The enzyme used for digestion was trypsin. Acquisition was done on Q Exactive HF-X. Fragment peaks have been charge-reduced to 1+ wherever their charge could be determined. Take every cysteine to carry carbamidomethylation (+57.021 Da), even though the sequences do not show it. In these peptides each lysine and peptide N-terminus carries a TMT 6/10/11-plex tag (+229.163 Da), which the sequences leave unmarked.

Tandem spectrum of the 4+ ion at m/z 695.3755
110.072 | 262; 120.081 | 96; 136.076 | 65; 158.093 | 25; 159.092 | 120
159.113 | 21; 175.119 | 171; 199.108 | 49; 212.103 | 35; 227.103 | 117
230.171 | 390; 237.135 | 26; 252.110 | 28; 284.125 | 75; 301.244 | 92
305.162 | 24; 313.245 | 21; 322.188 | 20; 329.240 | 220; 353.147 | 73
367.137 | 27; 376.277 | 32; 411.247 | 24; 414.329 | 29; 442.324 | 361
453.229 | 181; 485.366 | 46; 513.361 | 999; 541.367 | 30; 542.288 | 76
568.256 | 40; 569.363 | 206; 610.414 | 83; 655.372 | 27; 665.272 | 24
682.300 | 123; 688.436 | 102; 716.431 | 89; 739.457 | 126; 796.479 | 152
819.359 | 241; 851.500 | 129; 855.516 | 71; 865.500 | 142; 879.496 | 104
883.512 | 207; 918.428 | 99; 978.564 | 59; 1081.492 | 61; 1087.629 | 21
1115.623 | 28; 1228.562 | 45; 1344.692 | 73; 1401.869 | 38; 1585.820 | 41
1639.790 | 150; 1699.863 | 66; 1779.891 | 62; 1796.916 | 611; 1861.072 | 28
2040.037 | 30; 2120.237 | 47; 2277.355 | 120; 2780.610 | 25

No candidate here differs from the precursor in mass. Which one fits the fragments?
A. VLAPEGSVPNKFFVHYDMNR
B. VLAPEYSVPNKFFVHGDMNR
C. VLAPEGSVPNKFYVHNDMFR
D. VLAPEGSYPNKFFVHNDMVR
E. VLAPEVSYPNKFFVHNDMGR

The answer is C.

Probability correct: 99%
Annotation:
H immonium: 110.072
F immonium: 120.081
Y immonium: 136.076
y1-NH3: 158.093
y1: 175.119
int PE-CO: 199.108
int PN: 212.103
int PE: 227.103
intact tag: 230.171
int VH: 237.135
int HN: 252.110
int PEG: 284.125
a1: 301.244
y2-NH3: 305.162
y2: 322.188
b1: 329.240
int HND: 367.137
a2: 414.329
b2: 442.324
y3: 453.229
a3: 485.366
b3: 513.361
y4: 568.256
int PNK: 569.363
b4: 610.414
y5-NH3: 665.272
y5: 682.300
int PNKF: 716.431
b5: 739.457
b6: 796.479
y6: 819.359
a7: 855.516
b7-H2O: 865.500
int PNKFY: 879.496
b7: 883.512
y7: 918.428
int PNKFYV: 978.564
y8: 1081.492
y9: 1228.562
y10: 1585.820
y11: 1699.863
y12-NH3: 1779.891
y12: 1796.916
b13: 1861.072
y15: 2040.037